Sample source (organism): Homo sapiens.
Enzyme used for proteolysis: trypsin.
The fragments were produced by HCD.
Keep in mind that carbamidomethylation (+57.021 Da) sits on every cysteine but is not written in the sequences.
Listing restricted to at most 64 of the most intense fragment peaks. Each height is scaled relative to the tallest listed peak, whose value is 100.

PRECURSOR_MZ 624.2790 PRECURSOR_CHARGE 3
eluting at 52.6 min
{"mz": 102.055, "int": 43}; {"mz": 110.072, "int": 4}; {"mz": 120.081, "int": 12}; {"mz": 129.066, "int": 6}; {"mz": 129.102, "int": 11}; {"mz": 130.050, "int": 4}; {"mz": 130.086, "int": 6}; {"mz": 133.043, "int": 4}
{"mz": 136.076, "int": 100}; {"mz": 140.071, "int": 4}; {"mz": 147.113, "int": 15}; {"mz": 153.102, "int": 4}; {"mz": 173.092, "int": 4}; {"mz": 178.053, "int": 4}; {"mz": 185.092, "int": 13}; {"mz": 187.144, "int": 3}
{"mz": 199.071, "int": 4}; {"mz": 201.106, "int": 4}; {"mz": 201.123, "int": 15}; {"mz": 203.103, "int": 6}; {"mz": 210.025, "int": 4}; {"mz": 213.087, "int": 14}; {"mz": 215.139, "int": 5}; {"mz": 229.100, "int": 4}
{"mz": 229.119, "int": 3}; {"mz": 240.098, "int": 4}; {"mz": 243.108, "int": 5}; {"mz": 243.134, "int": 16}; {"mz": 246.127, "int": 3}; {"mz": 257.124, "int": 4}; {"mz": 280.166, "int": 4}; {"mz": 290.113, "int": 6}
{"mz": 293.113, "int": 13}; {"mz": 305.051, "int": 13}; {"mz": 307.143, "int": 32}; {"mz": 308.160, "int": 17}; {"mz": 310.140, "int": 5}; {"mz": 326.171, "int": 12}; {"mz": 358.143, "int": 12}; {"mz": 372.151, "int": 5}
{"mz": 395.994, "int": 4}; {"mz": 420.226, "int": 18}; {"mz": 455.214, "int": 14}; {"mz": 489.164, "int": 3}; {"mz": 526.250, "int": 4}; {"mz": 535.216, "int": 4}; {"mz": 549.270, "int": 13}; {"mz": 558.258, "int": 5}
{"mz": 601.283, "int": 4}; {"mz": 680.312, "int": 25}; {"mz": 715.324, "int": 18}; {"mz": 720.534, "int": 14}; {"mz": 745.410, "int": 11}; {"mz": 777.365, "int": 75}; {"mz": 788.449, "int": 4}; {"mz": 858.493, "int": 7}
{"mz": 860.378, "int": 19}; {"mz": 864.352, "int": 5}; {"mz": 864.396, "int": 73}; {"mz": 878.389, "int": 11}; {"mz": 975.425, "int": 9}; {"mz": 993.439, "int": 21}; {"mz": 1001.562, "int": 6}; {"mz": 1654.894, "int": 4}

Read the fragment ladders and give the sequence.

The precursor is at m/z 624.2790, its charge is 3+, and its neutral mass is 1869.815 Da.

In the y series, reading runs from the C-terminus and begins at water plus a proton (19.018):
y1 147.113: +128.095 = K
y2 307.143: +160.030 = C(+57.02)
y3 420.226: +113.083 = L/I
y4 549.270: +129.044 = E
y5 680.312: +131.042 = M
y6 777.365: +97.053 = P
y7 864.396: +87.031 = S
y8 993.439: +129.043 = E
MH+ - last y ion: 877.38 = residues left unassigned

Reading the b ions from the N-terminus, with a proton (1.007) as the start:
b 601.283: +600.276 = residues left unassigned
b 715.324: +114.041 = N
b 878.389: +163.065 = Y

What the steps support is <600.276>NYESPMELCK; they leave the rest open. Each L may be isoleucine.

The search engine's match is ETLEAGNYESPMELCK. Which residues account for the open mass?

600.276 = ETLEAG (calculated 600.276)
Its calculated mass is 1869.812 Da, and the precursor gives 1869.815.

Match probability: 99%
Marked peaks: y1 (147.113), y2 (307.143), y3 (420.226), y4 (549.270), y5 (680.312), y6 (777.365), y7 (864.396), y8 (993.439), b6 (601.283), b7 (715.324), b8 (878.389), y1-18 (129.102), y1-17 (130.086), y8-18 (975.425), b2-18 (213.087), b3-18 (326.171), b4-18 (455.214), b5-18 (526.250), b8-18 (860.378), a1 (102.055), a2 (203.103), internal AG (129.066), internal SP (185.092), internal TL-28 (187.144), internal PM-28 (201.106), internal TL (215.139), internal PM (229.100), internal AGN (243.108), internal LE (243.134), internal YE (293.113), internal PME (358.143), internal EAGN (372.151), imm. C(cam) (133.043), imm. Y (136.076)